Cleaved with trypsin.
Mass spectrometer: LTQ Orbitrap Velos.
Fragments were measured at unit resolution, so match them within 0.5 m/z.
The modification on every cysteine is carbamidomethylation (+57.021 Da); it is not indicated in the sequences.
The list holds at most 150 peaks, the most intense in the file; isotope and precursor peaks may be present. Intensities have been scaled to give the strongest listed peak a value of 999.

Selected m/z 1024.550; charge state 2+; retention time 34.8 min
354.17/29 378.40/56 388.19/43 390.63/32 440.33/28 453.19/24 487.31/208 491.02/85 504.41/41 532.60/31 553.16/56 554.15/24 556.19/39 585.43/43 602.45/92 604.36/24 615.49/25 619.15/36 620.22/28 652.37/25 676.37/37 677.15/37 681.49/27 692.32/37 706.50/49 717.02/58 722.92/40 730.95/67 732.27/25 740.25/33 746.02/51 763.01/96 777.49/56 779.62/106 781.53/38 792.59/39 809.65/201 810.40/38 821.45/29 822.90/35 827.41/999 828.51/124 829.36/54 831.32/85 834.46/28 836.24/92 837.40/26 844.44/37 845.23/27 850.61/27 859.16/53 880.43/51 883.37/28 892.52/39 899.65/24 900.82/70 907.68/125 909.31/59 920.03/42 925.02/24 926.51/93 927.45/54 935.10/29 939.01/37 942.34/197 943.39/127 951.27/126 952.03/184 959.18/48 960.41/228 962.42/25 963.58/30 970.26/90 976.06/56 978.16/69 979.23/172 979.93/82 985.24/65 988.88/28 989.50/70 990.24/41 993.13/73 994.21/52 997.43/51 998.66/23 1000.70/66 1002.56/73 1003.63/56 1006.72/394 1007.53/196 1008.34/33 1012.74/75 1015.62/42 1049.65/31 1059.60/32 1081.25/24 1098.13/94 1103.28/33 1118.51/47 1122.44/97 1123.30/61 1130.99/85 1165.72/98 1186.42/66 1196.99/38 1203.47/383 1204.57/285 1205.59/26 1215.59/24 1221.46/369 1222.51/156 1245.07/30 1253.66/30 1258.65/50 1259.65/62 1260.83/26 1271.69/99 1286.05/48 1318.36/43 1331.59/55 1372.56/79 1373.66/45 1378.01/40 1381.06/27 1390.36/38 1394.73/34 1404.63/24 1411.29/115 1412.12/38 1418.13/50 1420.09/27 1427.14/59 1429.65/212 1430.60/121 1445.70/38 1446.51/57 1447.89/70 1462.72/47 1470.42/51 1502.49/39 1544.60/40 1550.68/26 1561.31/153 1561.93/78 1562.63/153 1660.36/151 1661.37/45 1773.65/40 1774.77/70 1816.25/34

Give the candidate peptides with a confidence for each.
  FTELKGTGCKVPQDVLQK (confidence 99%)

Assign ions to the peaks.
| m/z | ion |
|---|---|
| 388.19 | y3 |
| 487.31 | y4 |
| 491.02 | b4 |
| 619.15 | b5 |
| 676.37 | b6 |
| 779.62 | y14^2 |
| 827.41 | y7 |
| 828.51 | y7 M+1 |
| 834.46 | b8 |
| 836.24 | y15^2 |
| 926.51 | y8 |
| 927.45 | y8 M+1 |
| 951.27 | y17^2 or b17^2 |
| 1122.44 | b10 |
| 1123.30 | b10 M+1 |
| 1203.47 | b11-18 |
| 1221.46 | b11 |
| 1222.51 | b11 M+1 |
| 1253.66 | y11-18 |
| 1271.69 | y11 |
| 1372.56 | y12 |
| 1373.66 | y12 M+1 |
| 1429.65 | y13 |
| 1430.60 | y13 M+1 |
| 1446.51 | b13 |
| 1544.60 | b14-17 |

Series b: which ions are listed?
b4, b5, b6, b8, b10, b11 and b13.

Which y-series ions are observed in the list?
y3, y4, y7, y8, y11, y12, y13, y14 and y15.